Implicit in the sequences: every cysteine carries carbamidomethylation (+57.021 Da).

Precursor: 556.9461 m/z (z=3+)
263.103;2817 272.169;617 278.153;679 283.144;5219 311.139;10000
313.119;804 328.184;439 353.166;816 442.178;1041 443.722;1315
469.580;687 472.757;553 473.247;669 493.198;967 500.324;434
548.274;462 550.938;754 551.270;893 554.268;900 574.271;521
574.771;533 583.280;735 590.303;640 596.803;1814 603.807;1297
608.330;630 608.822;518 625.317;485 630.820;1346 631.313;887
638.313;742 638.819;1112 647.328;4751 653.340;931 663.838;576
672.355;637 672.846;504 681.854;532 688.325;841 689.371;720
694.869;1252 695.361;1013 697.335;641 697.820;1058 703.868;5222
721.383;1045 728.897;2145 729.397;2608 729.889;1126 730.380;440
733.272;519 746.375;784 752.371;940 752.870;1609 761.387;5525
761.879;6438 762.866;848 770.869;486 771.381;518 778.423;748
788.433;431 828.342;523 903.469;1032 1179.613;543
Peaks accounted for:
- y4, 500.324
- y11^2, 596.803
- y12^2, 647.328
- y13^2, 703.868
- y13^3, 469.580
- y14^2, 761.387
- b2, 263.103
- y12-H2O^2, 638.313
- y12-NH3^2, 638.819
- y13-H2O^2, 694.869
- y13-NH3^2, 695.361
- y14-H2O^2, 752.371
- b14-H2O^2, 752.870
- precursor-H2O^3, 550.938
- precursor-NH3^3, 551.270
Hits: {"FDITGVAQDLAPQKK + a calcium ion in place of two protons (+37.947 Da) (site open)": "40%", "another sequence or form": "60%"}
Neutral mass: 1667.816 Da

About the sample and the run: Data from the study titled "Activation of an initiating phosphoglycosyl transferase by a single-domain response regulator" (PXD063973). Derived from Myxococcus xanthus DK 1622. Sample details: strain: DK1622 background; material: cells. Protease: trypsin. The instrument in this experiment was Orbitrap Exploris 480; ions were fragmented by HCD.